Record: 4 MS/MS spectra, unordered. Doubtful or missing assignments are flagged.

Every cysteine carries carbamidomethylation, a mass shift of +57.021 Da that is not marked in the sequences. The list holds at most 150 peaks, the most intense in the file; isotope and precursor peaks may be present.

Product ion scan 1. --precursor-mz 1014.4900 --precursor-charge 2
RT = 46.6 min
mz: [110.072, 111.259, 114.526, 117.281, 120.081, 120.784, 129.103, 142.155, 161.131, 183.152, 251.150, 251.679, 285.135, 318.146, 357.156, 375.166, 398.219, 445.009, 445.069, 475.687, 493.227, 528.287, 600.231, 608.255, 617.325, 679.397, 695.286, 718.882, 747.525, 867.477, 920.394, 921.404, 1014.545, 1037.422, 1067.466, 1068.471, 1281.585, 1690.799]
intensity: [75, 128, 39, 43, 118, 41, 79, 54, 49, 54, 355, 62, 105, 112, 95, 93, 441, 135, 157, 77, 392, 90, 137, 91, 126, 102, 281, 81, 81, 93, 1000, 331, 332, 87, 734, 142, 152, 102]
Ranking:
  IGSFTIQNVFPQSDGDSSK selected as M+1 (prob. 0.80)
  IGSFTIQN(+0.98)VFPQSDGDSSK (prob. 0.05)
  something else (prob. 0.15)
Protein: Heat shock 70 kDa protein 4L (HSPA4L, O95757)
Assigned peaks, taking the likeliest candidate: y9 = 920.394; y10 = 1067.466; y5 = 493.227; y9 isotope = 921.404; y7 = 695.286; y10 isotope = 1068.471; internal-PQSDGD = 600.231; immonium F = 120.081; y6 = 608.255; y1-H2O = 129.103

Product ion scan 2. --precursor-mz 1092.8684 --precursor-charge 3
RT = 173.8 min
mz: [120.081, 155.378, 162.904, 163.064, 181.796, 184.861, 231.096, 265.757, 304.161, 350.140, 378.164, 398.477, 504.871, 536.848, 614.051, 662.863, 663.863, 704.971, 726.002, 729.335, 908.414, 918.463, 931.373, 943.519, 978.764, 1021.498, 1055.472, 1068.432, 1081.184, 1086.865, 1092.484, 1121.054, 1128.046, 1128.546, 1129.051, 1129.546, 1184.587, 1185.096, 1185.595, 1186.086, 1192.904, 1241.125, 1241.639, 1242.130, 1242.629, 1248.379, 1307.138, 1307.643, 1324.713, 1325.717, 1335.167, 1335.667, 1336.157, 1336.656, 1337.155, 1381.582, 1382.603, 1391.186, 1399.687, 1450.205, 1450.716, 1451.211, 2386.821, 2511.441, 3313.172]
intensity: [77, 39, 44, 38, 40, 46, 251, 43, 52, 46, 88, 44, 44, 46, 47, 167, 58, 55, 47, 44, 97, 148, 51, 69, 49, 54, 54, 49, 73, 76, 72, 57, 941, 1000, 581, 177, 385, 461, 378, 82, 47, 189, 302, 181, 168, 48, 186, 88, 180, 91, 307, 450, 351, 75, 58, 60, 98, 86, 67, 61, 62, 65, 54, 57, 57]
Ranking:
  TEFTQGMILPTMNGESVDPVGQPALKTEER selected as M+1 (prob. 0.90)
Calculated monoisotopic mass: 3274.5850 Da
Protein: Activator of 90 kDa heat shock protein ATPase homolog 1 (AHSA1, O95433)
Assigned peaks: y21++ isotope = 1128.546; y21++ = 1128.046; y21++ 2nd isotope = 1129.051; y22++ isotope = 1185.096; y25++ isotope = 1335.667; y22++ = 1184.587; y22++ 2nd isotope = 1185.595; y25++ 2nd isotope = 1336.157; y25++ = 1335.167; b2 = 231.096; y23++ = 1241.125; y12 = 1324.713; y21++ 3rd isotope = 1129.546; y12++ = 662.863; b8 = 908.414; y12 isotope = 1325.717; b3 = 378.164; immonium F = 120.081; prec-NH3+++ = 1086.865; y25++ 3rd isotope = 1336.656; y8 = 943.519; b9 = 1021.498; y2 = 304.161

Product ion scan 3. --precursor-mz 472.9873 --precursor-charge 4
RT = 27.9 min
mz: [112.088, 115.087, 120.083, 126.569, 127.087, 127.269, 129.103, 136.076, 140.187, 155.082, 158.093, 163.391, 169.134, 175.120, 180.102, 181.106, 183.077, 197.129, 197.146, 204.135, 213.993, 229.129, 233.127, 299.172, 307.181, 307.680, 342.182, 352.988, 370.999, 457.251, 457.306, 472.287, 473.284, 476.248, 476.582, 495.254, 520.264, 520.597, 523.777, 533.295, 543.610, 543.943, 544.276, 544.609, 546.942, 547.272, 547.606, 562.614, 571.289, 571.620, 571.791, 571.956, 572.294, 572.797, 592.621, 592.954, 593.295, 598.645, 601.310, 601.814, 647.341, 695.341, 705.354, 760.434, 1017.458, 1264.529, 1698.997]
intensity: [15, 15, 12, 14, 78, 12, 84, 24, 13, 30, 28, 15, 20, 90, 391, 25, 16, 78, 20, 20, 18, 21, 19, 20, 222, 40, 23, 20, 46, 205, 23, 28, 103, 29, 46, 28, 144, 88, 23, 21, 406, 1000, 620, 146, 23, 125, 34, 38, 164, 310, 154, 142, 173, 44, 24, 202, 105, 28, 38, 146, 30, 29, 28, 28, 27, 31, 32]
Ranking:
  LMAM(+15.99)QRPGPYDRPGAGR (prob. 0.55)
  LM(+15.99)AMQRPGPYDRPGAGR (prob. 0.30)
Assigned peaks, taking the likeliest candidate: y6++ = 307.181; y5 = 457.251; y1 = 175.120; y13+++ isotope = 476.582; y6++ isotope = 307.680; y13+++ = 476.248; y1-NH3 = 158.093; y13-NH3++ = 705.354; immonium Y = 136.076; y16+++ = 592.621; y5++ = 229.129; immonium R-NH3 = 112.088

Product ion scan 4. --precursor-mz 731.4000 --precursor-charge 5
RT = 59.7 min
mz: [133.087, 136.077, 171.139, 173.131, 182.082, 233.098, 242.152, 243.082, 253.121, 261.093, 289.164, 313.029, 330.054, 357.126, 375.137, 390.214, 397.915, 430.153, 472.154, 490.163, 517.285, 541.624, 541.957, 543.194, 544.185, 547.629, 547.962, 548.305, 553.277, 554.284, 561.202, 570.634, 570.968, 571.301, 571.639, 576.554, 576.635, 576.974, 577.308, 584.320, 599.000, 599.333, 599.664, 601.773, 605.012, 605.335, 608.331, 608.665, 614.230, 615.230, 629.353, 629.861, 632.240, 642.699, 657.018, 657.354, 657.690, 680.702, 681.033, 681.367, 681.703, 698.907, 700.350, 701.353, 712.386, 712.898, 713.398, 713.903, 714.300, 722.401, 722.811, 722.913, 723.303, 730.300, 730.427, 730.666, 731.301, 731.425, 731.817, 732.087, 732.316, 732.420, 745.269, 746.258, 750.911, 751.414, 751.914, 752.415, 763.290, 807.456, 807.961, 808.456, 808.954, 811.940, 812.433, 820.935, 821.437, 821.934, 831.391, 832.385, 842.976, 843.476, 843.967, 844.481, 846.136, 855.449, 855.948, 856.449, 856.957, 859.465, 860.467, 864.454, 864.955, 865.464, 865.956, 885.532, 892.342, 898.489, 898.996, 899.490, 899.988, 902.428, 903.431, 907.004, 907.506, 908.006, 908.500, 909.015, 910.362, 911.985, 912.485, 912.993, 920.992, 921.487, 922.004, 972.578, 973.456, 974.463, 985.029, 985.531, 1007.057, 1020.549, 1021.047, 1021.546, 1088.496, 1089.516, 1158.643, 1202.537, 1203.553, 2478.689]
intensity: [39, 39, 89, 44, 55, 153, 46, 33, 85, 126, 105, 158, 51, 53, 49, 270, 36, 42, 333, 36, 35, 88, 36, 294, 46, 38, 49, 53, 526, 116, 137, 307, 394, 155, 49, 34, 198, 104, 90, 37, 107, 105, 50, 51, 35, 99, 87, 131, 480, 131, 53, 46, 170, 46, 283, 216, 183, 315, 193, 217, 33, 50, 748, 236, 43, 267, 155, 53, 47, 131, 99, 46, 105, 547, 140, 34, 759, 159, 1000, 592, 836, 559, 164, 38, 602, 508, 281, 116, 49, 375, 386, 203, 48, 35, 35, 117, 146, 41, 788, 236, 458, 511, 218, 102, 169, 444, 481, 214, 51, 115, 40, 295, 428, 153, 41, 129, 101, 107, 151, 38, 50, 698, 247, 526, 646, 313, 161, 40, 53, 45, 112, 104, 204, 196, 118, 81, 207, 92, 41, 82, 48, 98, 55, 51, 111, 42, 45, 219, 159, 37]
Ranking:
  NRGSKLFNHLSAVSESIQALGWVAMAPKPGPYVK (prob. 0.90)
Calculated monoisotopic mass: 3651.9348 Da
Protein: Adenylyl cyclase-associated protein 1 (CAP1, Q01518)
Assigned peaks: y17++ isotope = 907.506; y14++ = 750.911; y17++ = 907.004; y16++ isotope = 843.476; y14++ isotope = 751.414; b16-H2O++ isotope = 855.948; y16++ = 842.976; b16-H2O++ = 855.449; b16++ isotope = 864.955; y15++ isotope = 807.961; y15++ = 807.456; b19+++ = 680.702; y17++ 2nd isotope = 908.006; b16++ = 864.454; b18+++ = 657.018; y14++ 2nd isotope = 751.914; b13++ = 712.898; b19+++ 2nd isotope = 681.367; b18+++ isotope = 657.354; b16-H2O++ 2nd isotope = 856.449; b17++ = 920.992; y15++ 2nd isotope = 808.456; b16+++ = 576.635; b17++ isotope = 921.487; b19+++ isotope = 681.033; b18+++ 2nd isotope = 657.690; y17++ 3rd isotope = 908.500; b13++ isotope = 713.398; b16++ 2nd isotope = 865.464; y17-NH3++ isotope = 898.996; b15++ isotope = 821.437; y13++ = 722.401; y8 = 885.532; b15++ = 820.935; y14++ 3rd isotope = 752.415; b17-NH3++ = 912.485; y17-NH3++ = 898.489; b17-NH3++ isotope = 912.993; b16+++ isotope = 576.974; b19++ = 1020.549; b16+++ 2nd isotope = 577.308; b18++ isotope = 985.531; b19++ isotope = 1021.047; y12++ = 629.353; b13++ 2nd isotope = 713.903; b19++ 2nd isotope = 1021.546; b16-H2O++ 3rd isotope = 856.957; y17-NH3++ 3rd isotope = 899.988; b15+++ isotope = 547.962; y19++ = 1007.057; y15++ 3rd isotope = 808.954; y18+++ = 642.699; internal-ALG = 242.152; b17-H2O++ = 911.985; y11 = 1158.643; b15++ 2nd isotope = 821.934; b18++ = 985.029; b2++ = 136.077; y17-NH3++ 2nd isotope = 899.490; b15+++ = 547.629; b10++ = 584.320; b15-H2O++ = 811.940; y17+++ = 605.012; b19+++ 3rd isotope = 681.703

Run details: Organism of origin: Homo sapiens. The peptides result from digestion with trypsin. Dissociation method: HCD.